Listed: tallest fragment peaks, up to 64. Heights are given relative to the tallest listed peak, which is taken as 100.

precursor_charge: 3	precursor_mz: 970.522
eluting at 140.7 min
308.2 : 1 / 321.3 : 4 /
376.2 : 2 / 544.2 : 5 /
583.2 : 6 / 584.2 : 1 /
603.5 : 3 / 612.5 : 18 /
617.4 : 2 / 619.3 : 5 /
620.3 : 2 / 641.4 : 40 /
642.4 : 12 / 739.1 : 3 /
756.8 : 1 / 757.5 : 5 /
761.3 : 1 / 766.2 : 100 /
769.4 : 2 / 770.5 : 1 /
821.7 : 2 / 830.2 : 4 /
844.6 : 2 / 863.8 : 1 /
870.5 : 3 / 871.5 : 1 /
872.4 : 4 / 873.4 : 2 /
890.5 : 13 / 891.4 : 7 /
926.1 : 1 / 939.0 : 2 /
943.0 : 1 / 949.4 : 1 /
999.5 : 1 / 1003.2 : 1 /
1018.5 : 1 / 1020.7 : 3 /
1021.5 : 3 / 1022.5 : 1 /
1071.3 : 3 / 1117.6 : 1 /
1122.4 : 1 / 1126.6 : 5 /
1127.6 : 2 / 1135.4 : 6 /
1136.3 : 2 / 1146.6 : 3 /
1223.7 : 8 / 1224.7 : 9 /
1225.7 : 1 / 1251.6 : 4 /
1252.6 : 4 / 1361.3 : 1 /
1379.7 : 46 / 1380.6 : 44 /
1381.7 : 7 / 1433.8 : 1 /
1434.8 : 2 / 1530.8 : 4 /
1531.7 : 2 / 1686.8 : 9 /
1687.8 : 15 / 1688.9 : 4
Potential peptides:
1. (+229.16)-FELPM(+15.99)GTTEQPPLPQQTQPPAK(+229.16) (confidence 99%)
Mods: a TMT 6/10/11-plex tag on the N-terminus, oxidation on M5 and a TMT 6/10/11-plex tag on K22; Molecular formula: C125[13C]8H211N29[15N]2O39S; Calculated mass: 2908.5410 Da; Explained intensity: 73%; Protein match: Cleavage and polyadenylation specificity factor subunit 4 (CPSF4, O95639); Protein's organism: Homo sapiens; Neutral mass: 2908.544 Da; Stretches of unproven order: F1-L3, P4-E9, P12-L13, T17-Q18, P20-K22
Fragment assignments:
321.3 → y4++
544.2 → y3
612.5 → y9++
619.3 → b3
620.3 → b3 iso1
641.4 → y4
642.4 → y4 iso1
739.1 → b11++
766.2 → y12++
830.2 → y13++
870.5 → y6
871.5 → y6 iso1
1020.7 → b16++
1126.6 → y8
1127.6 → y8 iso1
1135.4 → b18++
1223.7 → y9
1251.6 → b9
1379.7 → b10
1380.6 → b10 iso1
1530.8 → y12
1531.7 → y12 iso1
1686.8 → b13

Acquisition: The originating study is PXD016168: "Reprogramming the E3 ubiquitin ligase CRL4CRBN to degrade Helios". The biological material was derived from Homo sapiens. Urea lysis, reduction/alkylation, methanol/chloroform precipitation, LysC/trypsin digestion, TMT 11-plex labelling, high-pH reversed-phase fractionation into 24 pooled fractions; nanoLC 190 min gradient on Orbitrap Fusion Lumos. The protease here was trypsin. The fragmentation method was CID, and the measurements were made on Orbitrap Fusion Lumos. MS2 resolution: low (0.5 m/z tolerance).